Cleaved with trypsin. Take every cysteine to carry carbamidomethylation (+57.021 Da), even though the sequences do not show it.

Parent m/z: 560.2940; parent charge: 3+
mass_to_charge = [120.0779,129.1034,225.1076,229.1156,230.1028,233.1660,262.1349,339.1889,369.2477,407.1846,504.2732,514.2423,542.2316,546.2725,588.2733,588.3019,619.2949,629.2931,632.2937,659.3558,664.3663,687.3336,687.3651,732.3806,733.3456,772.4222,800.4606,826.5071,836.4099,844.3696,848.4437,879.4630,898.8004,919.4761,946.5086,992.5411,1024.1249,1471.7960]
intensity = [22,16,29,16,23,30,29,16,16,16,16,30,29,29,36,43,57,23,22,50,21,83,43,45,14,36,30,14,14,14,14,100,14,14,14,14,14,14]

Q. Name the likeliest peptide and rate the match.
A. {"RAESSGVIFIDEIDK": 0.99}

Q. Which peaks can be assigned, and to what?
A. 879.4630 = y_7, 687.3336 = b_7, 619.2949 = y_5, 659.3558 = a_7, 732.3806 = y_6, 588.3019 = b_11++, 588.2733 = b_6, 514.2423 = b_5-NH3, 262.1349 = y_2, 120.0779 = Imm-F, 129.1034 = y_1-H2O, 229.1156 = int ID, 339.1889 = b_3-H2O, 504.2732 = y_4, 992.5411 = y_8

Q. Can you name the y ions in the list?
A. y2, y4, y5, y6, y7 and y8.